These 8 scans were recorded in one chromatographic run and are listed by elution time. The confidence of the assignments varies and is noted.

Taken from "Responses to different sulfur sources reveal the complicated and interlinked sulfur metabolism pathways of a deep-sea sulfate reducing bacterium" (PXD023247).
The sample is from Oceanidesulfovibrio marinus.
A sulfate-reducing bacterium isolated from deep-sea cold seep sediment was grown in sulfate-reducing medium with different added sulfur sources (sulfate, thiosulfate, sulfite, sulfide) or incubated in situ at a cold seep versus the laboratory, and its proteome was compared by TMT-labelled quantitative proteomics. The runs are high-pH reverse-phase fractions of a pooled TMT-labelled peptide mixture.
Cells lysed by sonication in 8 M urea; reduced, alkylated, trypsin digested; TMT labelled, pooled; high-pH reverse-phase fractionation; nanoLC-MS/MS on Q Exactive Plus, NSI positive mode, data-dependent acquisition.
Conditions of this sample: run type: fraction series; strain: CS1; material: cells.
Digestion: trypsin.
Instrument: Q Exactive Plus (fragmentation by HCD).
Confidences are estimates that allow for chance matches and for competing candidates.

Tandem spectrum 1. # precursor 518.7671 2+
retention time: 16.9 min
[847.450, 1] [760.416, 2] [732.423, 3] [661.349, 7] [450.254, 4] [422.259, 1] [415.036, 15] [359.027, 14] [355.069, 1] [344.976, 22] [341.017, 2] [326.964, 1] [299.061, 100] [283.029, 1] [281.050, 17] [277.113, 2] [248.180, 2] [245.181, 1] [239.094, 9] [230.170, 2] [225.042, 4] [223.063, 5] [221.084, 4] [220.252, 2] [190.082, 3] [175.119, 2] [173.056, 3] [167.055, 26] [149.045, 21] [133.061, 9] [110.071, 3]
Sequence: [TMT6plex]-GYPGGVSGN
Assignment confidence: 85%
Could also be: nothing close
Bonds covered: 5 of 8
Assigned peaks:
133.061: y1
173.056: y2-NH3
190.082: y2
230.170: whole tag
277.113: y3
422.259: a2
450.254: b2
661.349: b5
732.423: a6
760.416: b6
847.450: b7

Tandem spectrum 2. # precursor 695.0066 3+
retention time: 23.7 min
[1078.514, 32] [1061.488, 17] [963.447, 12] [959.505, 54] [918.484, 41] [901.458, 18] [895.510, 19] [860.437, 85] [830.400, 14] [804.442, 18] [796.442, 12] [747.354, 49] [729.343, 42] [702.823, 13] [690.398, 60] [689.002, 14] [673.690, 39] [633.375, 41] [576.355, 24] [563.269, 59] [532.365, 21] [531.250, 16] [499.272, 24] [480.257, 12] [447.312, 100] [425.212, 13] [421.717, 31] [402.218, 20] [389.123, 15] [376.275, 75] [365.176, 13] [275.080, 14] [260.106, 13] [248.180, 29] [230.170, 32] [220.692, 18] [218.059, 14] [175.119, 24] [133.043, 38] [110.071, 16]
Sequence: unknown

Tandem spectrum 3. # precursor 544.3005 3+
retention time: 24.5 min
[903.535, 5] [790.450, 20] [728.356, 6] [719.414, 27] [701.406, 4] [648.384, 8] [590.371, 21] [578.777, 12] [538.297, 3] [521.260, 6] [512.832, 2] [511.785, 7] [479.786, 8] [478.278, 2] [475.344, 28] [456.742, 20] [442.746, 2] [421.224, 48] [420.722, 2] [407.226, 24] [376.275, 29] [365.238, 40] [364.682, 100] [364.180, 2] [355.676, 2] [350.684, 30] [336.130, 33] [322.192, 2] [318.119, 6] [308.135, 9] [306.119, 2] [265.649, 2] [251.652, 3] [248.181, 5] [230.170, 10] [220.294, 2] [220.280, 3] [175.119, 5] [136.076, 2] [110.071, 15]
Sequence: [TMT6plex]-ES[Dehydrated]HYLAEDVK[TMT6plex]
Assignment confidence: 55%
Could also be: [TMT6plex]-E[Dehydrated]SHYLAEDVK[TMT6plex], 35%
Assigned peaks for the leading candidate:
110.071: immonium H
136.076: immonium Y
230.170: whole tag
355.676: b4-H2O++
364.682: b4++
376.275: y1
421.224: b5++
456.742: b6++
475.344: y2
521.260: b7++
538.297: precursor-H2O+++
578.777: b8++
590.371: y3
701.406: y4-H2O
719.414: y4
728.356: b4
790.450: y5
903.535: y6

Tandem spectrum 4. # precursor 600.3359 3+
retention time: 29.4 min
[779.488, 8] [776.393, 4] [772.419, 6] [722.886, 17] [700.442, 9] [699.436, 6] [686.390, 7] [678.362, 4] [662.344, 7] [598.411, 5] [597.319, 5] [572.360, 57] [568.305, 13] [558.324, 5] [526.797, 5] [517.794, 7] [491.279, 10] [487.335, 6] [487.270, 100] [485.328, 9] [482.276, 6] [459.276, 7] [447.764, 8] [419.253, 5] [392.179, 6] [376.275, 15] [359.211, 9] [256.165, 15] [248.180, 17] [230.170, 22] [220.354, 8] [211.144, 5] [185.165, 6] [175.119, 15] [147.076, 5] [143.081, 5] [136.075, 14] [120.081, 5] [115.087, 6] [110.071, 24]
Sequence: AALVAEEAGAHGIIAHLR
Assignment confidence: 85%
Could also be: nothing close
Bonds covered: 6 of 17
Protein's organism: Oceanidesulfovibrio marinus
Assigned peaks:
110.071: immonium H
115.087: a2
143.081: b2
175.119: y1
256.165: b3
558.324: y11++
678.362: y13-H2O++
722.886: y14++
772.419: y15++
779.488: y7

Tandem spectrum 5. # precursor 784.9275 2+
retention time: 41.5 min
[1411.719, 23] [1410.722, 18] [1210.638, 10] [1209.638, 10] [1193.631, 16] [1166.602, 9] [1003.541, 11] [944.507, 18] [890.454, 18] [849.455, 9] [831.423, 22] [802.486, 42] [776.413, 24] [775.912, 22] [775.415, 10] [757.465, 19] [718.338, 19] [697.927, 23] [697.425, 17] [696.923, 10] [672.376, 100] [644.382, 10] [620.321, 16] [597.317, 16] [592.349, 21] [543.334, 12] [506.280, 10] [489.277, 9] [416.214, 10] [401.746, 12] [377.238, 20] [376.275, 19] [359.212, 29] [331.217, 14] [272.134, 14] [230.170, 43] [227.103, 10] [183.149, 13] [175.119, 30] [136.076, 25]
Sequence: [TMT6plex]-EFNVGNLYLNR via the M+1 peak
Assignment confidence: 99%
Could also be: nothing close
Bonds covered: 9 of 10
Protein's organism: Oceanidesulfovibrio marinus
Assigned peaks:
136.076: immonium Y
175.119: y1
230.170: whole tag
272.134: y2-NH3
331.217: a1
359.212: b1
506.280: b2
620.321: b3
775.415: precursor-H2O++
775.912: precursor-NH3++
776.413: b5
849.455: y7
890.454: b6
1003.541: b7
1166.602: b8
1209.638: y10
1210.638: y10 M+1

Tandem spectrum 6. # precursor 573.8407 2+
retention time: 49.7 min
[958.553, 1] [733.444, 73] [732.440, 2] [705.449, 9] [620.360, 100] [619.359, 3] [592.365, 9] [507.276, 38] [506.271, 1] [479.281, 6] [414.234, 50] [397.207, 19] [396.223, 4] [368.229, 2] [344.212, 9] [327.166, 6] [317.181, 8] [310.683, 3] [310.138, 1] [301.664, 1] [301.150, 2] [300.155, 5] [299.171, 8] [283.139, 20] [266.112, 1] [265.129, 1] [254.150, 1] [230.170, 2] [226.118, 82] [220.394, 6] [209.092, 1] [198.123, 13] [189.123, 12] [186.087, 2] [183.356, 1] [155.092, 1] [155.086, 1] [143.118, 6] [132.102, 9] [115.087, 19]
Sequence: [TMT6plex]-NYLIPQGL
Assignment confidence: 99%
Could also be: nothing close
Bonds covered: 7 of 7
Protein's organism: Oceanidesulfovibrio marinus
Assigned peaks:
132.102: y1
186.087: internal QG
189.123: y2
198.123: internal PQ-CO
226.118: internal PQ
230.170: whole tag
283.139: internal PQG
299.171: y3-H2O
300.155: y3-NH3
317.181: y3
344.212: b1
396.223: y4-H2O
397.207: y4-NH3
414.234: y4
479.281: a2
507.276: b2
592.365: a3
620.360: b3
705.449: a4
733.444: b4
958.553: b6

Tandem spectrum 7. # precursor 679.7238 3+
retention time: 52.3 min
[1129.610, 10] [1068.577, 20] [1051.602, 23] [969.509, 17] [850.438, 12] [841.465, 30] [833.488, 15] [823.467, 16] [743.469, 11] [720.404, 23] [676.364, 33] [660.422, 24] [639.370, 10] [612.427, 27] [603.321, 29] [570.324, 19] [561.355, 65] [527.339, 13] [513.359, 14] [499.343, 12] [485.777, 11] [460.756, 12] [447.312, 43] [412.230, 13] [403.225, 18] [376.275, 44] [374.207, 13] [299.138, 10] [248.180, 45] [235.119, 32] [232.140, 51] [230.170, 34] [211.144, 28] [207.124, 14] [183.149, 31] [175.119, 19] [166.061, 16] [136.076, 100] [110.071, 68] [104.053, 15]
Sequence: [TMT6plex]-FYVTTPIYYVNAK[TMT6plex]
Assignment confidence: 99%
Could also be: nothing close
Bonds covered: 7 of 12
Protein's organism: Oceanidesulfovibrio marinus
Assigned peaks:
136.076: immonium Y
230.170: whole tag
374.207: internal PIY
376.275: y1
447.312: y2
561.355: y3
639.370: b3
660.422: y4
841.465: b5
1051.602: b7

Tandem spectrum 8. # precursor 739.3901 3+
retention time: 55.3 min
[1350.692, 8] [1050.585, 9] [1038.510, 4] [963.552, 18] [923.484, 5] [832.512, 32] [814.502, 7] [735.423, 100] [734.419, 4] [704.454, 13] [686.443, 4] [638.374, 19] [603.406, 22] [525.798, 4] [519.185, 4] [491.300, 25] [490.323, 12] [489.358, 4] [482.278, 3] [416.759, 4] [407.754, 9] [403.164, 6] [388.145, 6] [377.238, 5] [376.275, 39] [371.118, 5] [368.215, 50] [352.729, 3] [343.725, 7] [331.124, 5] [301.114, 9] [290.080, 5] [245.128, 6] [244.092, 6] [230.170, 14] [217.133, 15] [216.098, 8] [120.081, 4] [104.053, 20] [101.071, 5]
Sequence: [TMT6plex]-FILTQMSQDGMPFDK[TMT6plex]
Assignment confidence: 99%
Could also be: nothing close
Bonds covered: 14 of 14
Assigned peaks:
101.071: immonium Q
104.053: immonium M
120.081: immonium F
216.098: internal SQ
217.133: internal PF-CO
230.170: whole tag
244.092: internal QD
245.128: internal PF
301.114: internal QDG
331.124: internal SQD
368.215: y4++
376.275: y1
377.238: b1
388.145: internal SQDG
490.323: b2
491.300: y2
603.406: b3
638.374: y3
686.443: b4-H2O
704.454: b4
735.423: y4
814.502: b5-H2O
832.512: b5
923.484: y6
963.552: b6
1038.510: y7
1050.585: b7
1350.692: b10